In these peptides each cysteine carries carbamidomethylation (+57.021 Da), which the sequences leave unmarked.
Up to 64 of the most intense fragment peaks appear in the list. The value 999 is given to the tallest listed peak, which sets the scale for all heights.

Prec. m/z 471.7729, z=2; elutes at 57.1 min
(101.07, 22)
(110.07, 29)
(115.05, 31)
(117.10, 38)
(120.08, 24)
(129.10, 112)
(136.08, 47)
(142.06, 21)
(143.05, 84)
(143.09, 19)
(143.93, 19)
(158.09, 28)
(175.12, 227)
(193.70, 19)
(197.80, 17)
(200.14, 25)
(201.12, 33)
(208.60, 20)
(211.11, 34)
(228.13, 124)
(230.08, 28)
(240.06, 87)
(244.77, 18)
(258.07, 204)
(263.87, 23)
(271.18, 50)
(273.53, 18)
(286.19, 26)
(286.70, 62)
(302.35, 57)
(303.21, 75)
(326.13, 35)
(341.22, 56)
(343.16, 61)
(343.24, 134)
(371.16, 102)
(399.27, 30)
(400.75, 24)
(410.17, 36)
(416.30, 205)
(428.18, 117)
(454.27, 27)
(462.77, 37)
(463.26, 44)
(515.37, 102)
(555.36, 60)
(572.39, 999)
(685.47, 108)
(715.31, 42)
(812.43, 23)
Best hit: NSEPVLKR (prob. 95%)
Theoretical neutral mass: 941.5294 Da
Mass error: +1.9 ppm
Share of listed intensity explained: 24%
Cleavages seen: 4 of 7
Protein: Site-specific recombinase Flp (FLP1, P03870)
Protein positions: 251-258
Order not fixed by the main ion series: N1-P4
Fragment matches:
* 175.12 = y1
* 303.21 = y2
* 416.30 = y3
* 515.37 = y4
* 428.18 = b4
* 158.09 = y1-NH3
* 286.19 = y2-NH3
* 399.27 = y3-NH3
* 410.17 = b4-H2O
* 462.77 = precursor-H2O 2+
* 463.26 = precursor-NH3 2+

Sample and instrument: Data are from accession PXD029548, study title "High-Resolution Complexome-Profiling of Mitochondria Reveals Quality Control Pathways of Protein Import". The sample under study is from Saccharomyces cerevisiae. Conditions of this sample: material: isolated mitochondria; extract: digitonin-solubilised protein complexes, blue native gel slice; fraction: gel slice 113. Enzymatic digestion was performed using trypsin. Recorded on Orbitrap Exploris 480.